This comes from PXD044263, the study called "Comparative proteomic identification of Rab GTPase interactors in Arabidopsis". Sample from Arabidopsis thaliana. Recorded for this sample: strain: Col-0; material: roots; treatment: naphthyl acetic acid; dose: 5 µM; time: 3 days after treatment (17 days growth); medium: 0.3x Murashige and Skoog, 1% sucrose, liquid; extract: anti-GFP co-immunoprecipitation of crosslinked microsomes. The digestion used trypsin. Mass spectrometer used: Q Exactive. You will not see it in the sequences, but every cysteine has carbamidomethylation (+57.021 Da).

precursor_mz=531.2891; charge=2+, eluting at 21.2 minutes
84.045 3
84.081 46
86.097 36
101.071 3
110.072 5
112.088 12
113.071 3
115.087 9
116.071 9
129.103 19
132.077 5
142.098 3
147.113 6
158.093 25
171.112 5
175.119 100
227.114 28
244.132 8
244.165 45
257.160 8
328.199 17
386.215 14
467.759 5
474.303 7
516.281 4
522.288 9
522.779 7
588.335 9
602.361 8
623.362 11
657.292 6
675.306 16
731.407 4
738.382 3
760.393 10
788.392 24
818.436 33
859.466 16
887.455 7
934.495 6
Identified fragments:
  175.119 y1 +R
  474.303 y4 +SLV
  602.361 y5 +Q
  731.407 y6 +E
  818.436 y7 +S
  675.306 b6
  788.392 b7 +L
  887.455 b8 +V
  158.093 y1-NH3
  257.160 y2-NH3
  227.114 b2-NH3
  657.292 b6-H2O
  760.393 a7
  859.466 a8
  522.288 precursor-H2O++
  522.779 precursor-NH3++
  84.045 imm(E-H2O)
  86.097 imm(L/I)
  101.071 imm(Q)
  112.088 imm(R-NH3)
Leading candidate: SRSEQSLVR, probability 99%
Calculated monoisotopic mass: 1060.5625 Da; Backbone bonds with an ion: 7 of 8; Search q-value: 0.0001; Order taken from the database: S1-R2